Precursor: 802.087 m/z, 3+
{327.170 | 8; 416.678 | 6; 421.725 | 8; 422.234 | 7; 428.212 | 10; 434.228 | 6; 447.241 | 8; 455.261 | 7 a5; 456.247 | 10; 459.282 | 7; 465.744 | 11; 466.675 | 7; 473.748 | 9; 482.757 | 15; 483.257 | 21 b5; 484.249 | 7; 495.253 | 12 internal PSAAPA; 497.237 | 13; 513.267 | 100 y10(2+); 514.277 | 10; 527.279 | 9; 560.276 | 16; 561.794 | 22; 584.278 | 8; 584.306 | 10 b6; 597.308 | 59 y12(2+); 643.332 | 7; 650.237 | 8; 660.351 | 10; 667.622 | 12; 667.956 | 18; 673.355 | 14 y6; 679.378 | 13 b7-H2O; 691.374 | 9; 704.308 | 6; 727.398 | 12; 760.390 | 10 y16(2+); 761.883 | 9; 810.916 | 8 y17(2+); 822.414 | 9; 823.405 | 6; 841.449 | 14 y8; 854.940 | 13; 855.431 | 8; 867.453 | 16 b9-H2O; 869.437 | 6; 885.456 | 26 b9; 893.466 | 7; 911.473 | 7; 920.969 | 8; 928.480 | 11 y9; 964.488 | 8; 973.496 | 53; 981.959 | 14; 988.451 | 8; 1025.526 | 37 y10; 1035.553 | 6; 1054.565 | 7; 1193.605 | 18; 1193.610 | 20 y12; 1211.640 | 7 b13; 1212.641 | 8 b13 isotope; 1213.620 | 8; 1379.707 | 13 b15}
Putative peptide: SAPQVTLSTPSAAPAPSPAPAQETK
Conf.: probable
PTMs: none; Elemental formula: C104H170N28O37; Calculated mass: 2403.2282 Da; Intensity explained: 46%; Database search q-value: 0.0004; Protein's organism: Acetivibrio thermocellus; Neutral mass: 2403.239 Da; Residues the ladder does not order: S1-V5, L7-S8, P10-A13, P14-A15, P18-A19, P20-K25

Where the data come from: This one is from Acetivibrio thermocellus DSM 2360. Sample details: strain: DSM 2360; material: secretome; medium: MTC medium with cellobiose. For digestion, trypsin was used. MS/MS acquired on timsTOF HT.